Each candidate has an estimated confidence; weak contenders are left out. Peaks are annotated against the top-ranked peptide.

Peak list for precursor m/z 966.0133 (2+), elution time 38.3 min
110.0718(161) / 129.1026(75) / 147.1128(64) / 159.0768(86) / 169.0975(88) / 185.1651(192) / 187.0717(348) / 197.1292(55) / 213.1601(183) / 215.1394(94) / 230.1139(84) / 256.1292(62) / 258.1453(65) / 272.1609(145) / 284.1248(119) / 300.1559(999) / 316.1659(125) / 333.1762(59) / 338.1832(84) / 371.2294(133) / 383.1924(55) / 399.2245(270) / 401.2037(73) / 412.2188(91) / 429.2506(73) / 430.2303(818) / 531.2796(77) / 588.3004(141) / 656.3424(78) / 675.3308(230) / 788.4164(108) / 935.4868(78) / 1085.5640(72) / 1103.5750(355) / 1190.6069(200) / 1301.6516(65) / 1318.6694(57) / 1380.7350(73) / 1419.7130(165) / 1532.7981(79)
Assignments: y_1 = 147.1128; y_3 = 333.1762; y_4 = 430.2303; y_5 = 531.2796; y_6 = 588.3004; y_7 = 675.3308; y_8 = 788.4164; y_9 = 935.4868; y_11 = 1103.5750; y_12 = 1190.6069; y_13 = 1318.6694; y_14 = 1419.7130; y_15 = 1532.7981; b_2 = 187.0717; b_3 = 300.1559; b_4 = 399.2245; y_1-H2O = 129.1026; y_2-H2O = 258.1453; y_4-H2O = 412.2188; y_11-H2O = 1085.5640; a_2 = 159.0768; a_3 = 272.1609; a_4 = 371.2294; internal PA = 169.0975; internal IV-CO = 185.1651; internal LT-H2O = 197.1292; internal IV = 213.1601; internal LT = 215.1394; internal TQ = 230.1139; internal SPA = 256.1292; internal PGE = 284.1248; internal PAF = 316.1659; internal PAFL = 429.2506
Possible sequences:
1. GEIVLTQSPAFLSGTPGEK, 99%
Mods: none; Monoisotopic mass: 1930.0048 Da; Bonds covered: 15 of 18; From protein: Ig-like domain-containing protein (F6ZK72); Species: Equus caballus; Precursor neutral mass: 1930.012 Da; Termini: one end was not made by the enzyme; Order taken from the database: G1-E2, P9-A10, G17-E18

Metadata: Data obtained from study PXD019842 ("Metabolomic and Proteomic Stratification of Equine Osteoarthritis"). Sample organism: Equus caballus. Conditions of this sample: material: synovial fluid; extract: native (no depletion). Cleavage enzyme: trypsin. Spectra were acquired on Q Exactive.